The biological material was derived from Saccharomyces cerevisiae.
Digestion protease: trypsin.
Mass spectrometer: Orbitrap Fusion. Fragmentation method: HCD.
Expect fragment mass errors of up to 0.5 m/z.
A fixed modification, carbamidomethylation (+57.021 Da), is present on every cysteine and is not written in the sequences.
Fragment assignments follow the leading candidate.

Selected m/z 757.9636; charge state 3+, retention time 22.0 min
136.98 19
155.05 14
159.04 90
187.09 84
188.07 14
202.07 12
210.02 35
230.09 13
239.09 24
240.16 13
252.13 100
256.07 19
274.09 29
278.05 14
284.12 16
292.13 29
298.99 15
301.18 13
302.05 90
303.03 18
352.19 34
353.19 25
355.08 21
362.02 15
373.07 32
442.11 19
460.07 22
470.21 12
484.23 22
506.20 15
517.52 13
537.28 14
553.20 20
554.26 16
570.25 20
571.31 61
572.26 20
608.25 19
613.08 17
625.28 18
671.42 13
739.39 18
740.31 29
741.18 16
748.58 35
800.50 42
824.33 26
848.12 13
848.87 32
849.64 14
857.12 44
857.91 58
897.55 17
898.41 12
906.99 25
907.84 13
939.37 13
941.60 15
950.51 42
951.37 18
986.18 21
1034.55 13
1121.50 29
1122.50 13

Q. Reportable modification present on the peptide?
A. Affirmative: a heavy SILAC label on K22.

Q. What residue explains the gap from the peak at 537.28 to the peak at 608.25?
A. A gap of 70.97 fits alanine (A), residue mass 71.04.

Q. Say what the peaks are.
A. y1 (155.05); a2 (159.04); b2 (187.09); a3 or y2-H2O (274.09); b3-H2O (284.12); y2 (292.13); b3 (302.05); b4-H2O (355.08); b4 (373.07); b5-H2O (442.11); b5 (460.07); y8^2 (470.21); y4 (537.28); b12^2 (553.20); y5 (608.25); y11^2 (613.08); y15^2 (800.50); y7 (824.33); y16^2 (857.12); y17^2 (906.99); y8 (939.37); y18^2 (950.51); y19^2 (986.18); y20-H2O^2 (1034.55)

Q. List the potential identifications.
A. DADASVNSGDDGDNDSEANMHK(+8.01)
Assignment confidence: 0.99

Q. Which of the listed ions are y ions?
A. y1, y2, y4, y5, y7, y8, y11, y15, y16, y17, y18 and y19.